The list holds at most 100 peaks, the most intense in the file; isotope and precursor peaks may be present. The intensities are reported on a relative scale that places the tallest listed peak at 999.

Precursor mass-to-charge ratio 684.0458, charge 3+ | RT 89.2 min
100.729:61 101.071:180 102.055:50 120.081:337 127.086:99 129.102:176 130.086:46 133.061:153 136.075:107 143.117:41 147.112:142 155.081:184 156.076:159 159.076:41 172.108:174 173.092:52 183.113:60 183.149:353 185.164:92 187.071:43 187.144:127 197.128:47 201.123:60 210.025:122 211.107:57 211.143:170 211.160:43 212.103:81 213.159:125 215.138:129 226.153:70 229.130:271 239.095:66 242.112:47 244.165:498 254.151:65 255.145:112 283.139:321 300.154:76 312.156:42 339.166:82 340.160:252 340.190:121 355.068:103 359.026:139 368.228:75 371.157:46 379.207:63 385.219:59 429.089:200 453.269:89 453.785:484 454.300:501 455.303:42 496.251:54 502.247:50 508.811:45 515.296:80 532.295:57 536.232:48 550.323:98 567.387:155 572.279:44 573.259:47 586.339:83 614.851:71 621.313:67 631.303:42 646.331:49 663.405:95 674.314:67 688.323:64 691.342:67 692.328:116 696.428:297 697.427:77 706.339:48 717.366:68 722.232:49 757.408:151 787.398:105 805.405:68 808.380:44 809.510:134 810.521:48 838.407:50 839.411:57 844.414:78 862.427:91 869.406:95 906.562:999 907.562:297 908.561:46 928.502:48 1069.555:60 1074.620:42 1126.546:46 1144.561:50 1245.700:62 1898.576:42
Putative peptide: ITGTEFGVGPGQPIEIPLPK
Certainty: almost certain, 99%
Other candidates: n/a
Modified residues: none; Calculated monoisotopic mass: 2049.1146 Da; Precursor mass error: +0.5 ppm; Share of listed intensity explained: 64%; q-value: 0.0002; Order not fixed by the main ion series: I1-T2, G3-E5, F6-G7, P10-Q12, P17-L18
Peak identities: imm(Q) at 101.071, imm(E) at 102.055, imm(F) at 120.081, internal-GP-CO at 127.086, y1-H2O at 129.102, y1-NH3 at 130.086, y1 at 147.112, internal-GP at 155.081, internal-TG at 159.076, internal-PI-CO at 183.149, a2 at 187.144, b2-H2O at 197.128, internal-PI at 211.143, internal-GPG at 212.103, b2 at 215.138, y2-H2O at 226.153, y2 at 244.165, b3-H2O at 254.151, internal-PGQ at 283.139, internal-GPGQ at 340.160, internal-PIEI at 453.269, y8++ at 453.785, y4 at 454.300, y4 iso1 at 455.303, b5 at 502.247, y9-H2O++ at 508.811, internal-PIEIP at 550.323, y5 at 567.387, y11-NH3++ at 586.339, y12-NH3++ at 614.851, b6-H2O at 631.303, internal-PIEIPL at 663.405, b7-H2O at 688.323, y6 at 696.428, y6 iso1 at 697.427, b7 at 706.339, b8-H2O at 787.398, b8 at 805.405, y7 at 809.510, b9-H2O at 844.414, b9 at 862.427, y8 at 906.562, y8 iso1 at 907.562, y8 iso2 at 908.561, y10-NH3 at 1074.620, b12-H2O at 1126.546, b12 at 1144.561

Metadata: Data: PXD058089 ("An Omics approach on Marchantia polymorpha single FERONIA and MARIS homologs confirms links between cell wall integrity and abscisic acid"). The sample was obtained from Marchantia polymorpha. The sample: run type: fraction series; material: thallus with rhizoids; pooled conditions: Tak-1, Tak-2, Mpfer-1, Mpmri-1; extract: strong cation exchange fractionation; fraction: SCX fraction 6. Proteolytic enzyme: trypsin. Setup: Q Exactive Plus, HCD.